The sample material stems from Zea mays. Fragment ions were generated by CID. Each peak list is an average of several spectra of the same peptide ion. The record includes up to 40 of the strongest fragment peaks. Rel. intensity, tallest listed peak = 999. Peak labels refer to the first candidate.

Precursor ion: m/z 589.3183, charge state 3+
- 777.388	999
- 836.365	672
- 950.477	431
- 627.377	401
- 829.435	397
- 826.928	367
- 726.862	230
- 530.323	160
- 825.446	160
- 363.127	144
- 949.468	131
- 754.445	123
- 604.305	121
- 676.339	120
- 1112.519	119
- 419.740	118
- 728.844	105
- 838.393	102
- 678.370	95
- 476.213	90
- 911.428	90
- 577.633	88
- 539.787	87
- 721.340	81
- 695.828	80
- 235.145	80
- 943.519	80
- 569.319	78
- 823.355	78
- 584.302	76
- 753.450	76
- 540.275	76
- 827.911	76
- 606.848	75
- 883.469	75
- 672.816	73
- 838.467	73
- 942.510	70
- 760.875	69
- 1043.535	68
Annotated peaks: 950.48 [y8] | 539.79 [y9++] | 676.34 [y11++] | 726.86 [y12++] | 777.39 [y13++] | 826.93 [y14++] | 569.32 [b10-H2O++] | 883.47 [prec++] | 363.13 [int TTC(cam)] | 476.21 [int TTC(cam)L]
Suggested sequence: IVTTC(cam)LKPLEEFTSK (0.90)
Formula: C79H132N18O25S
Share of listed intensity explained: 39%
Backbone bonds with an ion: 6 of 14